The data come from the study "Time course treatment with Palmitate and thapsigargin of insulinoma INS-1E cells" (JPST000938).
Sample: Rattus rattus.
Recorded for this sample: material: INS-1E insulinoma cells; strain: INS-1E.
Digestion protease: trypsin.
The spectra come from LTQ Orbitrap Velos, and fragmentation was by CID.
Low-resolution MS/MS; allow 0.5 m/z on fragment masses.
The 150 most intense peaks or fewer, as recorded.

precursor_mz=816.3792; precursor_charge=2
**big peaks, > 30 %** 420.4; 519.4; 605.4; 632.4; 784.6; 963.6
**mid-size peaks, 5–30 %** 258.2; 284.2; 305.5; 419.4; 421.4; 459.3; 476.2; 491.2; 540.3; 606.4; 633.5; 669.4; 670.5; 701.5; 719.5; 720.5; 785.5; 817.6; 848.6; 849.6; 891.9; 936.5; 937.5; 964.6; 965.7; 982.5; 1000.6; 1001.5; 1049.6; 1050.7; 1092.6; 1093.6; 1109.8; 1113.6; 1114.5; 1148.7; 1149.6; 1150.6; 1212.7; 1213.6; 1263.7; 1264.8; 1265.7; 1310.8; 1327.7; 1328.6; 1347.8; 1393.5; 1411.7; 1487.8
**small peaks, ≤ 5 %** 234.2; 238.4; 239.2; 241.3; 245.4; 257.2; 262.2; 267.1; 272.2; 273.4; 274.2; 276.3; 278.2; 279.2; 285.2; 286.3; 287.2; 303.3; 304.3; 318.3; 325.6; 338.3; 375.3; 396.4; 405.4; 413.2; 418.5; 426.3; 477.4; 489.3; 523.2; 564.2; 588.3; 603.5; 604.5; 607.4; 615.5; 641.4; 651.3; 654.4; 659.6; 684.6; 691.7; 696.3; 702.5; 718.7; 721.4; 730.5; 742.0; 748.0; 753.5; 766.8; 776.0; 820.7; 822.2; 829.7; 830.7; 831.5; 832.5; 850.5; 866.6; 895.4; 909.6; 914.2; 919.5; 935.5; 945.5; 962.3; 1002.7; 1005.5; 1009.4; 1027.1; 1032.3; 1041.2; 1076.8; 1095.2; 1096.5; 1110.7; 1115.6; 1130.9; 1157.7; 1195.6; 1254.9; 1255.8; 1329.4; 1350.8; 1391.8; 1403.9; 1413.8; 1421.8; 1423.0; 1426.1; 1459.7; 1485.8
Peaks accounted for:
* 540.3 = y3+ +W[Dioxidation]M[Oxidation]R
* 669.4 = y4+ +E
* 784.6 = y5+ +D
* 1000.6 = y7+ +SE
* 1113.6 = y8+ +L
* 1212.7 = y9+ +V
* 420.4 = b1+ +[iTRAQ8plex]-D
* 519.4 = b2+ +V
* 632.4 = b3+ +L
* 719.5 = b4+ +S
* 848.6 = b5+ +E
* 963.6 = b6+ +D
* 1092.6 = b7+ +E
* 1310.8 = b8+ +W[Dioxidation]
* 304.3 = y2-H2O+
* 651.3 = y4-H2O+
* 895.4 = y6-H2O+
* 982.5 = y7-H2O+
* 1096.5 = y8-NH3+
* 701.5 = b4-H2O+
* 604.5 = a3+
* 421.4 = b1+ isotope
* 633.5 = b3+ isotope
* 670.5 = y4+ isotope
* 785.5 = y5+ isotope
* 964.6 = b6+ isotope
* 1001.5 = y7+ isotope
* 1213.6 = y9+ isotope
Top hit: [iTRAQ8plex]-DVLSEDEW[Dioxidation]M[Oxidation]R
How sure: 90%
Lower-ranked matches: none found
PTMs: an iTRAQ 8-plex tag on the N-terminus, dioxidation on W8 and oxidation on M9; Intensity explained: 48%; Cleavages seen: 8 of 9; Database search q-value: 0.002; Residues the ladder does not order: M9-R10